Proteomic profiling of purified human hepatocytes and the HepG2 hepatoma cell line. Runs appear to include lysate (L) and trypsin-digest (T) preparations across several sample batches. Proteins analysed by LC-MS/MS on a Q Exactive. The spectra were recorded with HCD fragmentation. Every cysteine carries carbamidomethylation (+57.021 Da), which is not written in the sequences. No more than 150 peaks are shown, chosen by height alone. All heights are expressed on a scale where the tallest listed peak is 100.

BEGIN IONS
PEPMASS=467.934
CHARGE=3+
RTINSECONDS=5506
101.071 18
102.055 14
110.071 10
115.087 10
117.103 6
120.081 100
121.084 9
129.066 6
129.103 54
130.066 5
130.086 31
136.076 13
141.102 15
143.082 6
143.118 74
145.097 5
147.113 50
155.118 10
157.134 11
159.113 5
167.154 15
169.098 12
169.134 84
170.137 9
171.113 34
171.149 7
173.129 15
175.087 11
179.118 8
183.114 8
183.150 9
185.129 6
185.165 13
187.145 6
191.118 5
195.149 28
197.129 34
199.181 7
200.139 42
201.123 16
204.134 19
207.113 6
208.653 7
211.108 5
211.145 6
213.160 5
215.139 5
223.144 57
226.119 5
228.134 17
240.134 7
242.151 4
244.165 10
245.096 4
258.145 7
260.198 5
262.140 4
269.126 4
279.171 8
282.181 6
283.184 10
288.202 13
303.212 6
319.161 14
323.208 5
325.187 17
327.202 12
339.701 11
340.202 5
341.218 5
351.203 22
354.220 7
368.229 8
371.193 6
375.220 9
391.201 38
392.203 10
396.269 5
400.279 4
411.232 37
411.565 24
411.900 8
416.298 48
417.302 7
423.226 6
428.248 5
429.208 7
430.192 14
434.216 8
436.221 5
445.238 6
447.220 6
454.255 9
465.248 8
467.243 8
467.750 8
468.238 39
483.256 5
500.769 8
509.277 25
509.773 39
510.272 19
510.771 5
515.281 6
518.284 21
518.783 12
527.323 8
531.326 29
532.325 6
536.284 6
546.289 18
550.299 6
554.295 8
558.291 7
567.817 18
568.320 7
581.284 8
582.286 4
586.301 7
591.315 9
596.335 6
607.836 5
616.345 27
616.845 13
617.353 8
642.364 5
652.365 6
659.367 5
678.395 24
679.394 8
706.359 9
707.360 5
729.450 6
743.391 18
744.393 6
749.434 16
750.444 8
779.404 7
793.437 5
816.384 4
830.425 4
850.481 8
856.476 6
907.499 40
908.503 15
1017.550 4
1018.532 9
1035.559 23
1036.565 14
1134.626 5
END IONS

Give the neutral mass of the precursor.
Neutral mass: 1400.780 Da; formula: (m/z − 1.00728) × 3.

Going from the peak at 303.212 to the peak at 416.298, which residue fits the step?
Difference 113.086, in line with leucine or isoleucine (L/I) (residue mass 113.084).

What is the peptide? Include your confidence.
VAPVQGTAFDLRK
Confidence in the match: very high, 99%

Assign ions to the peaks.
101.071 -> imm(Q), 120.081 -> imm(F), 121.084 -> imm(F) M+1, 129.103 -> y1-H2O+, 130.086 -> y1-NH3+, 141.102 -> internal AP-CO, 143.118 -> a2+, 147.113 -> y1+, 169.098 -> internal AP, 169.134 -> internal PV-CO, 170.137 -> internal PV-CO M+1, 171.113 -> b2+, 197.129 -> internal PV, 200.139 -> y3-NH3++, 208.653 -> y3++, 228.134 -> internal VQ, 303.212 -> y2+, 325.187 -> internal PVQ, 339.701 -> y5++, 340.202 -> y5++ M+1, 375.220 -> y6++, 411.232 -> y11+++, 411.565 -> y11+++ M+1, 411.900 -> y11+++ M+2, 416.298 -> y3+, 417.302 -> y3+ M+1, 454.255 -> y8++, 483.256 -> internal PVQGT, 509.277 -> y9-H2O++, 509.773 -> y9-NH3++, 510.272 -> y9-NH3++ M+1, 510.771 -> y9-NH3++ M+2, 518.284 -> y9++, 518.783 -> y9++ M+1, 531.326 -> y4+, 532.325 -> y4+ M+1, 554.295 -> internal PVQGTA, 567.817 -> y10++, 568.320 -> y10++ M+1, 607.836 -> y11-NH3++, 616.345 -> y11++, 616.845 -> y11++ M+1, 678.395 -> y5+, 679.394 -> y5+ M+1, 749.434 -> y6+, 750.444 -> y6+ M+1, 850.481 -> y7+, 907.499 -> y8+, 908.503 -> y8+ M+1, 1017.550 -> y9-H2O+, 1018.532 -> y9-NH3+, 1035.559 -> y9+, 1036.565 -> y9+ M+1, 1134.626 -> y10+